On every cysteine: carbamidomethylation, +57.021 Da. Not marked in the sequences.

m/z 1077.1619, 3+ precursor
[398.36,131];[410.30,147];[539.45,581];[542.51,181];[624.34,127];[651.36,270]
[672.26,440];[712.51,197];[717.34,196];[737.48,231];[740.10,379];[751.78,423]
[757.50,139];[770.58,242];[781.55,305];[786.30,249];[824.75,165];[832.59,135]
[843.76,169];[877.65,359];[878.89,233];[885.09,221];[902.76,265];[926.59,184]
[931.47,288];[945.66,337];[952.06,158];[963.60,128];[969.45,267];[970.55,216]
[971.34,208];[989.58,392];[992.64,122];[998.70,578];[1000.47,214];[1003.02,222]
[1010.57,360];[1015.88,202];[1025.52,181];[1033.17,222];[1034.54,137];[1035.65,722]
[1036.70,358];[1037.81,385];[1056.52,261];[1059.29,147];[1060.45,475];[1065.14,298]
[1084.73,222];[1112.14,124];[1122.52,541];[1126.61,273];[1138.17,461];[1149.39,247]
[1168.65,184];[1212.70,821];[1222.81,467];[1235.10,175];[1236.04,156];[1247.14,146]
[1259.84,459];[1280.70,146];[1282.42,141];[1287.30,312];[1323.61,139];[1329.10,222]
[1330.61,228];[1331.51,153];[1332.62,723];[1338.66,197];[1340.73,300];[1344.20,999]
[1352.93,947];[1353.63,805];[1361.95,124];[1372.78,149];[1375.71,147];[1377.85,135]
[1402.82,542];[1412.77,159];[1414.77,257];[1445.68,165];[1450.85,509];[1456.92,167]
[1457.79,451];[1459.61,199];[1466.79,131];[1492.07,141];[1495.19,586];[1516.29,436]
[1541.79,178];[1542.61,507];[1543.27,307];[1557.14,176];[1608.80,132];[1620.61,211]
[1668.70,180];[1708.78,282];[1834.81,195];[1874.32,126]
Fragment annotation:
y4+: 539.45
y8+: 969.45
y9+ +D: 1084.73
y11+ +FV: 1330.61
y12+ +D: 1445.68
y15++ +HFC: 945.66
y20++: 1247.14
y22++ +PN: 1352.93
b7+: 737.48
b12+: 1340.73
b25++: 1492.07
b26++ +T: 1542.61
y5-NH3+: 651.36
b4-NH3+: 410.30
b12-NH3+: 1323.61
y24++ or b13-H2O+: 1459.61
y11+ 13C: 1331.51
Sequence: KIANVPNTEEDEHFCDFVDSLTEYQTK - 90%
Modified residues: only the fixed ones | Monoisotopic mass: 3228.4557 Da | Error: +2.5 ppm | Explained intensity: 17% | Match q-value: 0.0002 | Protein: Phosphodiesterase (Pde6a, D3Z8C9) | Position in protein: 149-175 | Measured neutral mass: 3228.464 Da

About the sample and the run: The sample was obtained from Rattus norvegicus. The sample: strain: Brown Norway; material: retina; health: ocular hypertension; treatment: hypertonic saline episcleral vein injection; time: 3 weeks after ocular hypertension. The protease used was trypsin. Data were collected on LTQ Orbitrap Velos. Fragment masses are of low resolution, good to about 0.5 m/z.